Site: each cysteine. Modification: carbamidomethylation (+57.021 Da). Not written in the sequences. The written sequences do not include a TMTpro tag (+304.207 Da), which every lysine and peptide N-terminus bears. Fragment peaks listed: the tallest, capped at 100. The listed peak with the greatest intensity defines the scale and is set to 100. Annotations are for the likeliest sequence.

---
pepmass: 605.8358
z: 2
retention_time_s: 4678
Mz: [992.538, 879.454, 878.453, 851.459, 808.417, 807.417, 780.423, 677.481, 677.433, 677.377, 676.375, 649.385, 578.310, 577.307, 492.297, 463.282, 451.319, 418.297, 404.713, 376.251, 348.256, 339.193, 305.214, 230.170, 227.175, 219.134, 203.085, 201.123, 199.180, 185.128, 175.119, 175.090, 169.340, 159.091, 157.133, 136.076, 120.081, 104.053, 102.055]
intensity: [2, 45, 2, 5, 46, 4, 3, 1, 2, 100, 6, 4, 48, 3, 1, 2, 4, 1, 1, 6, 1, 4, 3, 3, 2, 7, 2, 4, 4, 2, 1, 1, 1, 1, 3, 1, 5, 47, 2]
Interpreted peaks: 219.134 [y2 +LS] | 376.251 [b1 +A] | 463.282 [b2 +S] | 578.310 [b3 +D] | 677.377 [b4 +V] | 808.417 [b5 +M] | 879.454 [b6 +A] | 992.538 [b7 +I] | 201.123 [y2-H2O] | 348.256 [a1] | 649.385 [a4] | 780.423 [a5] | 851.459 [a6] | 157.133 [internal-AI-CO] | 175.090 [internal-MA-CO] | 185.128 [internal-AI] | 199.180 [internal-IL-CO] | 203.085 [internal-MA] | 227.175 [internal-IL] | 104.053 [immonium M] | 305.214 [whole tag]
Possible sequences:
1. ASDVMAILS, 0.99
Modifications: only the fixed ones | Theoretical neutral mass: 1209.6600 Da | Matched intensity: 88% | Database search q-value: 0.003 | Protein: 20 kDa chaperonin, chloroplastic (CPN20, O65282) | Species: Arabidopsis thaliana | Order not shown by the fragments: L8-S9

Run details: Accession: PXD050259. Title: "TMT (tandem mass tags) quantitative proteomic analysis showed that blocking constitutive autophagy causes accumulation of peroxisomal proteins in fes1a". Derived from Arabidopsis thaliana. Nine-day-old seedlings were lysed in SDT buffer, digested with trypsin by FASP, and 100 µg peptides per sample were TMT-labelled. The pooled peptides were fractionated and analysed by LC-MS/MS on a Q Exactive HF. Recorded for this sample: material: seedlings; medium: MS solid medium. Cleaved with trypsin. Fragment spectra were generated by HCD and measured on Q Exactive HF.